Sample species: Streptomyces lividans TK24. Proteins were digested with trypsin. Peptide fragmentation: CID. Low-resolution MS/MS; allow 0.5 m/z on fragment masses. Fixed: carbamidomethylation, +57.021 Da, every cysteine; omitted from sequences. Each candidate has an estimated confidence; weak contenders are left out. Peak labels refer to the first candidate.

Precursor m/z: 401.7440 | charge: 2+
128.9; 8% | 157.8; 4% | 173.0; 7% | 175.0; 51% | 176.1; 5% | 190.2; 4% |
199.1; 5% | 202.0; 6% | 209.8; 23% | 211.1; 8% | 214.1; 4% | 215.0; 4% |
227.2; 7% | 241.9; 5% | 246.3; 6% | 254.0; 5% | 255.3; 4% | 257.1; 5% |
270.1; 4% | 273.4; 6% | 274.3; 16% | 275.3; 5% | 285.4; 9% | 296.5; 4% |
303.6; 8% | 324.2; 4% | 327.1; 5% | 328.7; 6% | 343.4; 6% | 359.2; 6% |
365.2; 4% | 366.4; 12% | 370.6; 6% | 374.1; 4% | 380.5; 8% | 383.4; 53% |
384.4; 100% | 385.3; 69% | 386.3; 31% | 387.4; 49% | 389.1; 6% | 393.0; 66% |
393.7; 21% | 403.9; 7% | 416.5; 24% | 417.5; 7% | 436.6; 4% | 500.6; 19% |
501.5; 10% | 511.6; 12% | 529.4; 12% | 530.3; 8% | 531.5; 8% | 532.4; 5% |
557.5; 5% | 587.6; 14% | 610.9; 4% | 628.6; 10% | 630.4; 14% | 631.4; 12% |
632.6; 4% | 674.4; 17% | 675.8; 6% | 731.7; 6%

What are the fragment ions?
175.0 y1 +R, 274.3 y2 +V, 387.4 y3 +L, 500.6 y4 +L, 587.6 y5 +S, 674.4 y6 +S, 731.7 y7 +G, 366.4 y7 2+, 416.5 b5, 529.4 b6 +L, 628.6 b7 +V, 511.6 b6-H2O, 285.4 b4-H2O or y5-H2O 2+, 393.0 p-H2O 2+, 417.5 b5 M+1

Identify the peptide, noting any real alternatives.
AGSSLLVR [confident]